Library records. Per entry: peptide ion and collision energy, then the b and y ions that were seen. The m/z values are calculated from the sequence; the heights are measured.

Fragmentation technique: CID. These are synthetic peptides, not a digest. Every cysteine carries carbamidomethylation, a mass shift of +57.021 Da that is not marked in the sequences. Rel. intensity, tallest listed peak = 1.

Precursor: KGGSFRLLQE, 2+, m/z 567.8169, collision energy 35
186.124:0.020(b2)  243.145:0.020(b3)  276.119:0.060(y2)  373.719:0.020(b7(2+))
389.203:0.020(y3)  403.232:0.010(y6(2+))  430.261:0.090(b8(2+))  446.748:0.010(y7(2+))
475.259:0.020(y8(2+))  477.246:0.070(b5)  494.290:0.560(b9(2+))  502.287:0.080(y4)
503.769:0.150(y9(2+))  633.347:0.070(b6)  658.388:0.090(y5)  746.431:0.070(b7)
805.457:0.090(y6)  859.515:0.310(b8)  892.489:0.050(y7)  949.510:0.200(y8)
987.573:0.090(b9)  1006.532:1.000(y9)

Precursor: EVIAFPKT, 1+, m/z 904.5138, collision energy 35
342.202:0.070(b3)  345.213:1.000(y3)  413.239:0.240(b4)  492.282:0.460(y4)
560.308:0.400(b5)  563.319:0.410(y5)  657.361:0.100(b6)  676.403:0.240(y6)
775.471:0.180(y7)  785.456:0.400(b7)

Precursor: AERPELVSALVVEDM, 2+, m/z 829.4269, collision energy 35
265.085:0.070(y2)  357.188:0.050(b3)  394.128:0.090(y3)  454.241:0.010(b4)
477.256:0.030(b9(2+))  493.196:0.260(y4)  533.798:0.250(b10(2+))  583.283:0.580(b5)
592.265:0.150(y5)  632.867:0.320(b12(2+))  696.367:0.110(b6)  697.388:0.210(b13(2+))
705.349:0.130(y6)  729.387:0.020(y13(2+))  754.901:0.420(b14(2+))  776.386:0.050(y7)
793.908:0.010(y14(2+))  795.436:0.410(b7)  863.418:0.160(y8)  882.468:0.080(b8)
953.505:0.220(b9)  962.486:0.040(y9)  1066.589:0.510(b10)  1075.570:0.010(y10)
1165.658:1.000(b11)  1264.726:0.470(b12)  1301.666:0.060(y12)  1393.769:0.060(b13)

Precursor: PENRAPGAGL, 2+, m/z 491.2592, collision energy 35
189.123:0.150(y2)  227.103:0.220(b2)  260.160:0.020(y3)  284.646:0.020(b5(2+))
317.182:0.030(y4)  333.172:0.030(b6(2+))  341.146:0.060(b3)  361.683:0.140(b7(2+))
397.201:0.750(b8(2+))  414.235:1.000(y5)  425.712:0.670(b9(2+))  442.733:0.020(y9(2+))
485.272:0.110(y6)  497.247:0.090(b4)  568.284:0.900(b5)  641.373:0.060(y7)
665.337:0.060(b6)  722.358:0.120(b7)  755.416:0.620(y8)  793.395:0.360(b8)
850.417:0.130(b9)  884.458:0.160(y9)

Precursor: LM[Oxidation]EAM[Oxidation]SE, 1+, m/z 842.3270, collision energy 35
261.127:0.030(b2)  382.128:0.160(y3)  390.169:0.170(b3)  453.165:0.100(y4)
461.206:0.560(b4)  582.208:0.550(y5)  608.242:1.000(b5)  695.274:0.500(b6)
729.243:0.060(y6)

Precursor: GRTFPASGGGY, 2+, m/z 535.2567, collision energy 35
182.081:0.300(y1)  214.130:0.020(b2)  239.103:0.280(y2)  296.124:0.110(y3)
315.178:0.020(b3)  353.146:0.230(y4)  387.698:0.010(b8(2+))  416.209:0.080(b9(2+))
440.178:0.430(y5)  444.720:0.590(b10(2+))  462.246:1.000(b4)  506.746:0.020(y10(2+))
511.215:0.080(y6)  559.299:0.090(b5)  608.267:0.950(y7)  630.336:0.580(b6)
717.368:0.450(b7)  755.336:0.030(y8)  774.389:0.230(b8)  831.411:0.380(b9)
856.384:0.030(y9)  888.432:0.530(b10)

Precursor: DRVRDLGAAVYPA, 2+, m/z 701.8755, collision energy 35
272.135:0.030(b2)  350.171:0.170(y3)  371.204:0.030(b3)  378.212:0.010(b6(2+))
406.722:0.020(b7(2+))  442.241:0.070(b8(2+))  449.239:0.010(y4)  477.759:0.200(b9(2+))
520.277:0.020(y5)  527.305:0.790(b4)  566.311:0.020(y11(2+))  591.314:0.030(y6)
608.825:0.950(b11(2+))  642.332:0.340(b5)  644.362:1.000(y12(2+))  648.335:0.020(y7)
657.352:0.180(b12(2+))  755.416:0.030(b6)  761.419:0.200(y8)  812.437:0.020(b7)
883.474:0.020(b8)  954.512:0.030(b9)  1032.547:0.020(y10)  1053.580:0.080(b10)
1131.616:0.060(y11)  1216.643:0.100(b11)

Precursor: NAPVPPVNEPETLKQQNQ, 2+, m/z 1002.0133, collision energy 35
645.331:0.040(y5)  675.382:0.020(b7)  789.425:0.010(b8)  811.413:1.000(y14(2+))
859.463:0.020(y7)  909.473:0.370(y16(2+))  918.468:0.040(b9)  928.979:0.050(b17(2+))
944.992:0.070(y17(2+))  1085.559:0.060(y9)  1214.601:0.010(y10)  1328.644:0.030(y11)
1358.695:0.030(b13)  1486.790:0.010(b14)  1621.818:0.090(y14)

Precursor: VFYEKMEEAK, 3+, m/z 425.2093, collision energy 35
218.150:0.030(y2)  247.144:0.090(b2)  514.242:1.000(y8(2+))  528.739:0.010(b8(2+))
587.776:0.230(y9(2+))